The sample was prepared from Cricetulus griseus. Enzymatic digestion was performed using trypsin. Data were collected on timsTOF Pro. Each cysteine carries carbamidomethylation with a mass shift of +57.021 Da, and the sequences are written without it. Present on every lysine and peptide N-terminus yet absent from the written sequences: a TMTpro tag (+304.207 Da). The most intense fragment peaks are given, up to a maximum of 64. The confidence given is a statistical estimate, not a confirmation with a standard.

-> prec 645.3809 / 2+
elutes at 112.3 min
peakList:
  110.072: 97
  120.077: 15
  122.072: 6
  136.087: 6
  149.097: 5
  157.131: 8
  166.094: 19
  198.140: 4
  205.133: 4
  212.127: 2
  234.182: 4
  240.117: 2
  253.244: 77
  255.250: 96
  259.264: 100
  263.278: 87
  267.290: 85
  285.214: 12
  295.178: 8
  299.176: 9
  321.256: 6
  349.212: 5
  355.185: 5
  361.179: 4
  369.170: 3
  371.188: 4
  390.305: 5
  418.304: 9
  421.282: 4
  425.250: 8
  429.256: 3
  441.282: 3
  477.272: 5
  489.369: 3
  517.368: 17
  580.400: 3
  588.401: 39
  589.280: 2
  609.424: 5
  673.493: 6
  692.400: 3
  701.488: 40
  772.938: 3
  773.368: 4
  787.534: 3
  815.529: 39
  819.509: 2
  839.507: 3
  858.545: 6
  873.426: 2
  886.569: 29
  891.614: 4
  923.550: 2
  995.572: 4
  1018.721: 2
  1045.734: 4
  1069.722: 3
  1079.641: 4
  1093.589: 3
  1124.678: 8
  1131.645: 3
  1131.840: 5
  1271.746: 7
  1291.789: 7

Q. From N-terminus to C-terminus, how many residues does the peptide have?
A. 9 residues.

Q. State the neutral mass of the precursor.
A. 1288.747 Da, i.e. (m/z − 1.00728) × 2.

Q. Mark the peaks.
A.
* 110.072 = immonium H
* 701.488 = b4
* 588.401 = b3
* 815.529 = b5
* 886.569 = b6
* 517.368 = b2
* 418.304 = b1
* 1124.678 = b8
* 673.493 = a4
* 390.305 = a1
* 787.534 = a5
* 489.369 = a2
* 589.280 = y5

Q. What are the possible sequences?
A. IVALNAHTF
Assignment confidence: confident

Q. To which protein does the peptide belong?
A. rRNA 2'-O-methyltransferase fibrillarin isoform X2 (Fbl, A0A061HTZ6), residues 254 to 262 (shared; other genes: 3).

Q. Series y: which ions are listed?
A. y5.